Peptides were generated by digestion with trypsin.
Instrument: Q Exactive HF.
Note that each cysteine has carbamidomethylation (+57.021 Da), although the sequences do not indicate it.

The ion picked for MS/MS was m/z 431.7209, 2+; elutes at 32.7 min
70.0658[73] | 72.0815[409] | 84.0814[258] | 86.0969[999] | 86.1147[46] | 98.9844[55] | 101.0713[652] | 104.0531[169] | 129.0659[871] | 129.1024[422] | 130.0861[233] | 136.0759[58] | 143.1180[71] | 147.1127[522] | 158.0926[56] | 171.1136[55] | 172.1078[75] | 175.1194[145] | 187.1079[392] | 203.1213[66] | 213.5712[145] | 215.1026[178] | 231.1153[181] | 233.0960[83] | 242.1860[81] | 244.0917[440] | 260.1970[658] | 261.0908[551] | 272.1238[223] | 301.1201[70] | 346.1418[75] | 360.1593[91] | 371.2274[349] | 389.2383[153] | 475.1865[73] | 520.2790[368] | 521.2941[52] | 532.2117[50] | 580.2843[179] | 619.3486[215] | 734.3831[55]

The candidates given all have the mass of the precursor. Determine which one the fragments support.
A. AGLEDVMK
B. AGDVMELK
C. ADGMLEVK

B = AGDVMELK.

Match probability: 99%
Explained peaks: {"86.0969": "L/I immonium", "129.0659": "b2", "260.1970": "y2", "101.0713": "a2", "261.0908": "internal ME", "147.1127": "y1", "244.0917": "b3", "129.1024": "y1-H2O", "72.0815": "V immonium", "187.1079": "internal DV-CO", "520.2790": "y4", "371.2274": "y3-H2O", "84.0814": "K-NH3 immonium", "130.0861": "y1-NH3", "272.1238": "internal GDV", "619.3486": "y5", "231.1153": "internal VM", "215.1026": "internal DV", "104.0531": "M immonium", "389.2383": "y3", "360.1593": "internal VME", "233.0960": "internal ME-CO", "242.1860": "y2-H2O", "346.1418": "internal DVM", "475.1865": "internal DVME", "203.1213": "internal VM-CO"}